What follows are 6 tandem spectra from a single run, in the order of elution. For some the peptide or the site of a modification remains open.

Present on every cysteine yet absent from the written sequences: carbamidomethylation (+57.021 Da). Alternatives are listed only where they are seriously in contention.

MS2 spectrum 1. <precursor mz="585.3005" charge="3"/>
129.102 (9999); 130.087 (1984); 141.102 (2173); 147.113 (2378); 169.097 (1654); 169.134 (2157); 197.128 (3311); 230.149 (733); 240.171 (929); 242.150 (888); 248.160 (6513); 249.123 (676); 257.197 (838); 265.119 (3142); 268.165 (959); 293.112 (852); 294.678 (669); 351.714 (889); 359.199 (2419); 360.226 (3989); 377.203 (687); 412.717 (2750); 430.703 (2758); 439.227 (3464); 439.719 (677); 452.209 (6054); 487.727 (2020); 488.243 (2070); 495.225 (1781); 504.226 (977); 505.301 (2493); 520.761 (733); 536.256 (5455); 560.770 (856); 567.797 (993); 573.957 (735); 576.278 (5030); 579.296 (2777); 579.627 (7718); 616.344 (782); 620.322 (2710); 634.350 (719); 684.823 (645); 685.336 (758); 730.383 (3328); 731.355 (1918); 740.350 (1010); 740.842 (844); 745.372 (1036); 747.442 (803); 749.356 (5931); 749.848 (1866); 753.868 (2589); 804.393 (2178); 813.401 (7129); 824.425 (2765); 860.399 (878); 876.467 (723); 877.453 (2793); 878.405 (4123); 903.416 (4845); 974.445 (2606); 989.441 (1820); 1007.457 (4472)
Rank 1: unassigned

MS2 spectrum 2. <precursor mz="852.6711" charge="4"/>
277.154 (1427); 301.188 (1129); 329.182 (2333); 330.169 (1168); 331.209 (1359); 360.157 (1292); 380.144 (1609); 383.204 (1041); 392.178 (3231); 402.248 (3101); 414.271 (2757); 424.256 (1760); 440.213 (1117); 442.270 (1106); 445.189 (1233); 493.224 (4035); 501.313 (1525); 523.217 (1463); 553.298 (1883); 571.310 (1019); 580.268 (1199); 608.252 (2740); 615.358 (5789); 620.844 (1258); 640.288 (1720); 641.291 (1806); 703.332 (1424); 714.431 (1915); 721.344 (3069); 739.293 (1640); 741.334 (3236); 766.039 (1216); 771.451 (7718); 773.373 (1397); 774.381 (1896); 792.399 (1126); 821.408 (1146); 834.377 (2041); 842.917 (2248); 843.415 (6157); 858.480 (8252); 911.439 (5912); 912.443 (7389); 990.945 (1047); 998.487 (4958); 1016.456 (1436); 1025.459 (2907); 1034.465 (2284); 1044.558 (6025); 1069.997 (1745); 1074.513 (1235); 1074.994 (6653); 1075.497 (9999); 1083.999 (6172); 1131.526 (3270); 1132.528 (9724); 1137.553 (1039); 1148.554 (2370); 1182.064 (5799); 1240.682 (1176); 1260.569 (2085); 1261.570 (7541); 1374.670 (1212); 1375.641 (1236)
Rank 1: LGCSTSSVHGWIIGEHGDSSVPVWSGVNVAGVR at M+1 - 90%
Calculated mass: 3405.6524 Da | Protein's organism: Psylliodes chrysocephalus
Peak assignments: [(1075.497, "b21-H2O²⁺ M+1"), (1132.528, "b22²⁺"), (858.480, "y9"), (771.451, "y8"), (1074.994, "b21-H2O²⁺"), (1083.999, "b21²⁺"), (1044.558, "y10"), (1182.064, "b23²⁺"), (615.358, "y6"), (402.248, "y4"), (1025.459, "b20-H2O²⁺"), (1034.465, "b20²⁺"), (714.431, "y7"), (501.313, "y5"), (331.209, "y3"), (620.844, "y12²⁺"), (1240.682, "y12"), (990.945, "b19²⁺")]

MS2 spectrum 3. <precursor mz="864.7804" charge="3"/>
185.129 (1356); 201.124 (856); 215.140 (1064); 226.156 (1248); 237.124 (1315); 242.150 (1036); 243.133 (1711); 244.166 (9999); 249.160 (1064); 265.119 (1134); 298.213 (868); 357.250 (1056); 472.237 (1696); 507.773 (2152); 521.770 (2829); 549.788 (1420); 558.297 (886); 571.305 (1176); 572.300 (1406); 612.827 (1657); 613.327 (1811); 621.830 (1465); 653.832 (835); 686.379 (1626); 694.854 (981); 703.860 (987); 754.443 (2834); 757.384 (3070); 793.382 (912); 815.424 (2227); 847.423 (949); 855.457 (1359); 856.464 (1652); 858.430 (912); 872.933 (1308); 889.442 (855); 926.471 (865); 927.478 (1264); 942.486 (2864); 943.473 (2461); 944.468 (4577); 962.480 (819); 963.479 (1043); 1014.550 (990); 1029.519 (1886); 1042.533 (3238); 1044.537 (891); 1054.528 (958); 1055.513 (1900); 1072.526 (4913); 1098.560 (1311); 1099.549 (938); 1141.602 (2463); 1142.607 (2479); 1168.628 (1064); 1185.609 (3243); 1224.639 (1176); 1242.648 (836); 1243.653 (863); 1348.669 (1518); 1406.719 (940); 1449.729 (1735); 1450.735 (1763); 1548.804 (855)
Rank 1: RKDELDWVVTYLQEENNTLPK at M+2 - 99%
Calculated mass: 2589.3075 Da | Protein's organism: Psylliodes chrysocephalus
Peak assignments: [(244.166, "y2"), (1072.526, "y9"), (944.468, "y8"), (1185.609, "y10"), (1042.533, "b8"), (757.384, "b6"), (521.770, "b8²⁺"), (1142.607, "b9 M+1"), (1141.602, "b9"), (943.473, "b7"), (815.424, "y7"), (613.327, "b10-H2O²⁺ M+1"), (1450.735, "y12 M+1"), (1449.729, "y12"), (243.133, "EL internal"), (472.237, "b7²⁺"), (612.827, "b10-H2O²⁺"), (686.379, "y6"), (1348.669, "y11"), (621.830, "b10²⁺"), (237.124, "TY-CO internal"), (226.156, "y2-H2O"), (1224.639, "b10-H2O"), (571.305, "b9²⁺"), (265.119, "TY internal"), (215.140, "TL internal"), (357.250, "y3"), (242.150, "LQ internal"), (1054.528, "y9-H2O"), (858.430, "precursor-NH3³⁺"), (1243.653, "b10 M+1"), (201.124, "VT internal"), (1548.804, "y13"), (1242.648, "b10")]

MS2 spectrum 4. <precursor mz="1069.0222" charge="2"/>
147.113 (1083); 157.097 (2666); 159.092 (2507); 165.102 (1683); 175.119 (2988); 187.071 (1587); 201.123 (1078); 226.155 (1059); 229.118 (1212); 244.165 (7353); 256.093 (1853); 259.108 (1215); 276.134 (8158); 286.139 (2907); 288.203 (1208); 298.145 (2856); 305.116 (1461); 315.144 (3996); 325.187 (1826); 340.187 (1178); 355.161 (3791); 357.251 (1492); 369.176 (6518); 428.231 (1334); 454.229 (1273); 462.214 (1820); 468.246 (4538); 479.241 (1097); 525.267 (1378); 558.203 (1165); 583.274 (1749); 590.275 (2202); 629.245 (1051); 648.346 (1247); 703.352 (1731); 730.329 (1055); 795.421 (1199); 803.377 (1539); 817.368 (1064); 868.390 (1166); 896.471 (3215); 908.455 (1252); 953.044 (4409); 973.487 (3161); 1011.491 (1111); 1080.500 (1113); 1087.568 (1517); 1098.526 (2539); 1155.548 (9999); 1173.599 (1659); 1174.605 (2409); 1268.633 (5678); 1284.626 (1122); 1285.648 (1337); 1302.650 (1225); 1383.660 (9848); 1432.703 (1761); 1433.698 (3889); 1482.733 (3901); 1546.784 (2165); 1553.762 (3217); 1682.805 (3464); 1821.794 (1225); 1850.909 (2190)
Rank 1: FQWQIMQ[+0.9840]SIGLSDEDIPK at M+1 - 90%
Calculated mass: 2135.0245 Da | Protein's organism: Psylliodes chrysocephalus
Peak assignments: [(276.134, "b2"), (244.165, "y2"), (1433.698, "y13"), (973.487, "y9"), (159.092, "immonium W"), (1174.605, "y11 M+1"), (590.275, "b4"), (1546.784, "y14"), (462.214, "b3"), (703.352, "b5"), (1173.599, "y11"), (803.377, "y7"), (357.251, "y3"), (428.231, "WQI internal"), (1302.650, "y12"), (259.108, "b2-NH3"), (1284.626, "y12-H2O"), (147.113, "y1"), (817.368, "b6-NH3"), (226.155, "y2-H2O")]

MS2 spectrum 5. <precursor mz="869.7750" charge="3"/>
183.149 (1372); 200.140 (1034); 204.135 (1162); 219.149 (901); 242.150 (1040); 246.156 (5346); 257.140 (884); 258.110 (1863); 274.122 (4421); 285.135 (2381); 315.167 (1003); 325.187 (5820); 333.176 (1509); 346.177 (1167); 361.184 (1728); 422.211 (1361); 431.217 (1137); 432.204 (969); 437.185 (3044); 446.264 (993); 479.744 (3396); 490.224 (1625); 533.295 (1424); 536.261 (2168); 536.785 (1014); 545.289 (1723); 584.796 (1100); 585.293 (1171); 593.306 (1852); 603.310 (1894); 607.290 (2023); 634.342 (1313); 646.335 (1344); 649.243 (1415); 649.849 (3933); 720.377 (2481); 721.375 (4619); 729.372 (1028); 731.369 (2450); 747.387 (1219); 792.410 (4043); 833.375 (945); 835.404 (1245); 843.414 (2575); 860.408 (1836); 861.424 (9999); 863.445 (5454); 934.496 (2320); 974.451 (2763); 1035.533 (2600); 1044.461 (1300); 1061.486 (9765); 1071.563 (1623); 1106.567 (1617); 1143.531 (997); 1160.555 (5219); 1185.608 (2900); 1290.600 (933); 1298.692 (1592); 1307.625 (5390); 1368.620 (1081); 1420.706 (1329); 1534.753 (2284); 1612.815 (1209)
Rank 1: HFFLTTNPLNIFVSNEQLEDAR at M+2 - 99%
Calculated mass: 2604.2973 Da | Protein's organism: Psylliodes chrysocephalus
Peak assignments: [(861.424, "b7"), (1061.486, "y9"), (325.187, "NPL internal"), (1307.625, "y11"), (246.156, "y2"), (1160.555, "y10"), (649.849, "b11²⁺"), (479.744, "b8²⁺"), (1185.608, "b10"), (974.451, "y8"), (843.414, "b7-H2O"), (731.369, "y6"), (285.135, "b2"), (1534.753, "y13"), (603.310, "y5"), (258.110, "EQ internal"), (593.306, "b10²⁺"), (860.408, "y7"), (361.184, "y3"), (545.289, "b4"), (490.224, "y4"), (1071.563, "b9"), (1298.692, "b11"), (422.211, "b7-H2O²⁺"), (646.335, "b5"), (1420.706, "y12"), (1044.461, "y9-NH3"), (747.387, "b6"), (585.293, "b10-NH3²⁺ M+1"), (431.217, "b7²⁺"), (584.796, "b10-NH3²⁺"), (242.150, "QL internal"), (729.372, "b6-H2O"), (1143.531, "y10-NH3"), (432.204, "b3"), (1290.600, "y11-NH3"), (257.140, "a2")]

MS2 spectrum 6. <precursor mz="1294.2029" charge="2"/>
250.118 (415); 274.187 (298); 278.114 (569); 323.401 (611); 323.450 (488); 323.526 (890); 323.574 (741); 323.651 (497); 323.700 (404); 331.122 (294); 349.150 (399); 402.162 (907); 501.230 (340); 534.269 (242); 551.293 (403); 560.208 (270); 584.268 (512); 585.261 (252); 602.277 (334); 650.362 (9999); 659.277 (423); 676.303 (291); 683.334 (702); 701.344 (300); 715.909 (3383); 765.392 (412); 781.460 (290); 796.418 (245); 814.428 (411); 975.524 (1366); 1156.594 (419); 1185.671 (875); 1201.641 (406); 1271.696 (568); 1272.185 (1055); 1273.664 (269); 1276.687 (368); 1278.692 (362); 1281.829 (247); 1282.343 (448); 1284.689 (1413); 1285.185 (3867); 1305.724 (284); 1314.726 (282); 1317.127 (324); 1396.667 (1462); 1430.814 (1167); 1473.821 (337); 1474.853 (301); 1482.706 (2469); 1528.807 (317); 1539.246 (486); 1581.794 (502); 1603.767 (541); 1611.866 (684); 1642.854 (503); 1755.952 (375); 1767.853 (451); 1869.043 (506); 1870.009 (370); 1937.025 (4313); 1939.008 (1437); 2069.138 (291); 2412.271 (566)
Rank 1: SENAVTVLLNDVISRPLDVNYVR at M+1 - 99%
Calculated mass: 2585.3813 Da | Protein's organism: Psylliodes chrysocephalus
Peak assignments: [(650.362, "y5"), (1937.025, "b18"), (1285.185, "precursor-NH3²⁺"), (715.909, "y12²⁺"), (1284.689, "precursor-H2O²⁺"), (975.524, "y8"), (1430.814, "y12"), (402.162, "b4"), (1185.671, "y21²⁺"), (683.334, "b7-H2O"), (1611.866, "b15"), (278.114, "NY internal"), (2412.271, "b22"), (584.268, "b6-H2O"), (1642.854, "y14-NH3"), (1156.594, "b11"), (250.118, "NY-CO internal"), (765.392, "y6"), (814.428, "b8"), (1201.641, "y10-NH3"), (551.293, "y4"), (1755.952, "y15-NH3"), (501.230, "b5"), (602.277, "b6"), (1528.807, "y13-NH3"), (701.344, "b7"), (274.187, "y2"), (331.122, "b3"), (2069.138, "y18-NH3"), (1314.726, "y11-NH3"), (796.418, "b8-H2O"), (534.269, "y4-NH3")]

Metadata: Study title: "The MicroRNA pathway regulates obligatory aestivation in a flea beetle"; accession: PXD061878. The sample was sourced from Psylliodes chrysocephalus. Experimental condition: material: whole body, adult females (pool of 4). Digested with trypsin. Setup: Q Exactive, HCD.